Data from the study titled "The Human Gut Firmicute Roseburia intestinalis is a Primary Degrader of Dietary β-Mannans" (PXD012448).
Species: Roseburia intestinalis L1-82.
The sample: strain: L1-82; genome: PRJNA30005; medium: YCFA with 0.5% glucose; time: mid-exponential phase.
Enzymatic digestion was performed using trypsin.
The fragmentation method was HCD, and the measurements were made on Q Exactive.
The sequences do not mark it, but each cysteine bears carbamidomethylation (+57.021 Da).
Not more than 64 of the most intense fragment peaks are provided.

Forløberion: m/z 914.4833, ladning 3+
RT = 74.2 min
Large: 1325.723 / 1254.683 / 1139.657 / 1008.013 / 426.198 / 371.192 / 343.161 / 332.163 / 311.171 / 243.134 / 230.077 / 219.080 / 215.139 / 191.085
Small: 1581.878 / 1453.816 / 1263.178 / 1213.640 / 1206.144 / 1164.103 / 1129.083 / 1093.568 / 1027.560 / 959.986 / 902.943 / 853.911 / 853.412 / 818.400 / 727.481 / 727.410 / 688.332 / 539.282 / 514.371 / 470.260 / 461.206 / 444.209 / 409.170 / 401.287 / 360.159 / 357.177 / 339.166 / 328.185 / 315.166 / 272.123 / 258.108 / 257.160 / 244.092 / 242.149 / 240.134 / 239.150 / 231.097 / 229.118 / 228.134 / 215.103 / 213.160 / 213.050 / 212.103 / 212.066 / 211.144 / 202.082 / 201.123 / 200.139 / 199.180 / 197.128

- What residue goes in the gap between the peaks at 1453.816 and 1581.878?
  The gap is 128.062, which matches glutamine (Q), residue mass 128.059.

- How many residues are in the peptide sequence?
  Residue count: 23.

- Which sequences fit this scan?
  * SMLEQVLMDIQKADPEWNVILLR | very strong

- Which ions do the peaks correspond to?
  a2 at 191.085, b2 at 219.080, int KAD at 315.166, b3 at 332.163, int EQV-H2O at 339.166, int EQV at 357.177, int LMD at 360.159, int LEQ at 371.192, y3 at 401.287, b4 at 461.206, int LEQV at 470.260, y4 at 514.371, b6 at 688.332, y12^2+ at 727.410, y6 at 727.481, y17^2+ at 1027.560, y9 at 1139.657, y10 at 1254.683, y11 at 1325.723, y12 at 1453.816, y13 at 1581.878

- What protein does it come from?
  UDP-glucose 4-epimerase (galE, C7GG02), residues 169 to 191; it is shared, with other genes numbering 1.

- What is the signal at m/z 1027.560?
  Ion: y17^2+. m/z: 1027.560. Corresponds to the last 17 residues (LMDIQKADPEWNVILLR), charge 2+.